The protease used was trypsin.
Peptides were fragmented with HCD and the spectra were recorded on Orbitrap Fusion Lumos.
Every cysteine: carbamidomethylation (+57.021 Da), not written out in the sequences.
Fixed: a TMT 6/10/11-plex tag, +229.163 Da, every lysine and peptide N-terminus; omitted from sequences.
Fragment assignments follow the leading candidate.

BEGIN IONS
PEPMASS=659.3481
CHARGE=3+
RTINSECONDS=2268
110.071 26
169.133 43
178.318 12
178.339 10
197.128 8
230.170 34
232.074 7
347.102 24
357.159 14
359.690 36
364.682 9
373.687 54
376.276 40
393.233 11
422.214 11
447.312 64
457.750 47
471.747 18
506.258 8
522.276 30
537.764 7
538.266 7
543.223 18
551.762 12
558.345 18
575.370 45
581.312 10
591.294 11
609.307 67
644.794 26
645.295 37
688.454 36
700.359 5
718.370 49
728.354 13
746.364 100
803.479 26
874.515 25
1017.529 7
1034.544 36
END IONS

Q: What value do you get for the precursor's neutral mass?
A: 1975.022 Da, the result of (m/z minus 1.00728) times 3.

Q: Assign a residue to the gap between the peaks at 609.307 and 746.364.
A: Peak-to-peak difference 137.057; matches histidine (H), residue mass 137.059.

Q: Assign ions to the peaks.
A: b(4) 746.36 | b(3) 609.31 | y(2) 447.31 | b(4) 2+ 373.69 | a(4) 718.37 | y(3) 575.37 | int PV-CO 169.13 | y(1) 376.28 | b(9) 2+ M+1 645.30 | y(7) 1034.54 | y(4) 688.45 | cleaved tag 230.17 | b(2) 522.28 | y(5) 803.48 | b(9) 2+ 644.79 | immonium H 110.07 | y(6) 874.52 | int CAD 347.10 | y(3)-NH3 558.35 | int PVCAD 543.22 | b(6) 2+ 471.75 | int PVC 357.16 | b(4)-H2O 728.35 | b(7) 2+ 551.76 | b(3)-H2O 591.29 | b(5) 2+ 422.21 | b(1) 393.23 | a(3) 581.31 | b(4)-H2O 2+ 364.68 | int PV 197.13 | y(7)-NH3 1017.53 | int CA 232.07

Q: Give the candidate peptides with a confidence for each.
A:
#1 YESHPVCADLQAK, 0.99